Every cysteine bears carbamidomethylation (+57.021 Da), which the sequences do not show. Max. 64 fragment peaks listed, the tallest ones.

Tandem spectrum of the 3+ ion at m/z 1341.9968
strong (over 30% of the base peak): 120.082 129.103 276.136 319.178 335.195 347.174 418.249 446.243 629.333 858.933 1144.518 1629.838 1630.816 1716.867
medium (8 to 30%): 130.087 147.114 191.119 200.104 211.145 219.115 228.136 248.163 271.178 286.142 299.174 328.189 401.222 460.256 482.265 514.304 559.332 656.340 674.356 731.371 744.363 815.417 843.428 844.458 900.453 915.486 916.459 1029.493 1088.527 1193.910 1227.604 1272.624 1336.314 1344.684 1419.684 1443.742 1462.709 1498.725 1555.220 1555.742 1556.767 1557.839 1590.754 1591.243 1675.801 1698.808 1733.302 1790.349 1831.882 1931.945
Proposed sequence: FAGAVLDGLAGEKDVIECTFVDSPLFKDEGVDFFSTK
Est. probability: 99%
Lower-ranked matches: none
PTMs: only the fixed ones
Calculated mass: 4022.9500 Da
Share of listed intensity explained: 82%
Bonds covered: 26 of 36
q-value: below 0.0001
Order taken from the database: F1-A2, G11-D14, I16-V21, P24-L25
Fragment assignments:
147.114	y1
248.163	y2
335.195	y3
482.265	y4
629.333	y5
744.363	y6
843.428	y7
900.453	y8
1029.493	y9
1144.518	y10
1272.624	y11
1419.684	y12
1629.838	y14
815.417	y14++
1716.867	y15
858.933	y15++
1831.882	y16
916.459	y16++
1590.754	y28++
1675.801	y30++
219.115	b2
276.136	b3
347.174	b4
446.243	b5
559.332	b6
674.356	b7
731.371	b8
844.458	b9
915.486	b10
1344.684	b14
1443.742	b15
129.103	y1-H2O
130.087	y1-NH3
656.340	b7-H2O
1088.527	b21-NH3++
191.119	a2
319.178	a4
418.249	a5
1336.314	prec-NH3+++
200.104	int AGA
211.145	int PL
228.136	int GAV
286.142	int LDG
299.174	int AGAV
328.189	int VLD
120.082	imm F
1591.243	y28++ isotope

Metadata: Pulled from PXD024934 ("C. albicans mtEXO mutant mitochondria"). Species sampled: Candida albicans. Isolated mitochondria; filter-aided sample preparation with trypsin digestion on 30 kDa spin filters; LC-MS/MS on an LTQ Orbitrap Elite. Recorded for this sample: material: isolated mitochondria; extract: FASP trypsin digest. The digesting enzyme was trypsin. MS2 spectra: HCD, acquired on LTQ Orbitrap Elite.